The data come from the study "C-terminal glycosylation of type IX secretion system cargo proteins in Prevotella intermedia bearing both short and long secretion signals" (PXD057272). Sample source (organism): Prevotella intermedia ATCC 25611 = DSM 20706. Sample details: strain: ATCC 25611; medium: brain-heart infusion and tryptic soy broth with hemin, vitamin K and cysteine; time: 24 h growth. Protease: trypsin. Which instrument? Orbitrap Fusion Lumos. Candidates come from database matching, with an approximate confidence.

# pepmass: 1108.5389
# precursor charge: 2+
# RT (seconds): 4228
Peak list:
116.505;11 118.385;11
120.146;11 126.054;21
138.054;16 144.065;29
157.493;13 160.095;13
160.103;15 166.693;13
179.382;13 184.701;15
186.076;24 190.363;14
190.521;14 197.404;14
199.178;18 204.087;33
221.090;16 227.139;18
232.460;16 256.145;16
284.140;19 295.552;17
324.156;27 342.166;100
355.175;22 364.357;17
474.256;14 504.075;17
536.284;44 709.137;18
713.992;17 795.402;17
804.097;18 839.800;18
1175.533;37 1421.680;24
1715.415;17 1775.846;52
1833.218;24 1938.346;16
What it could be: {"(+26)-VTDVPWAFVFYDVDTYPR": 0.40}
Fragment annotation: 227.139 = b(2) | 324.156 = b(3)-H2O | 342.166 = b(3) | 355.175 = internal-PWA | 536.284 = y(4) | 795.402 = b(7) | 1175.533 = y(9) | 1421.680 = y(11) | 1775.846 = y(14)